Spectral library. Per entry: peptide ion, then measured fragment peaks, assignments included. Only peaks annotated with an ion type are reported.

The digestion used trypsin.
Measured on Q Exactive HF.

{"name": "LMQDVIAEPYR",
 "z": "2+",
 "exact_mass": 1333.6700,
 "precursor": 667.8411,
 "peak_list": [[101.071,74,"immonium Q"],[102.055,18,"immonium E"],[104.053,24,"immonium M"],[136.076,69,"immonium Y"],[175.118,100,"y1+"],[217.136,62,"a2+"],[245.130,22,"b2+"],[343.160,22,"internal-QDV"],[375.131,21,"internal-MQD"],[418.208,22,"y3-NH3+"],[435.234,56,"y3+"],[536.773,21,"y9-H2O++"],[564.277,24,"y4+"],[635.313,72,"y5+"],[748.399,92,"y6+"],[847.464,43,"y7+"],[962.494,59,"y8+"],[1073.516,21,"y9-NH3+"],[1090.550,45,"y9+"]]}
Confidence: 0.99

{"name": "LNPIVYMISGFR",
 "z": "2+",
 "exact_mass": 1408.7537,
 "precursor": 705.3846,
 "peak_list": [[104.052,15,"immonium M"],[120.081,43,"immonium F"],[136.075,20,"immonium Y"],[175.118,46,"y1+"],[183.112,24,"internal-IS-H2O"],[183.148,100,"internal-PI-CO"],[201.121,9,"internal-IS"],[211.106,15,"b2-NH3+"],[211.143,76,"internal-PI"],[213.158,12,"internal-IV"],[228.134,49,"b2+"],[310.209,27,"internal-PIV"],[325.184,20,"b3+"],[466.239,21,"y4+"],[562.290,10,"y5-NH3+"],[579.320,21,"y5+"],[710.356,29,"y6+"],[873.426,85,"y7+"],[972.495,86,"y8+"],[1085.568,15,"y9+"],[1182.622,47,"y10+"]]}
Confidence: 0.99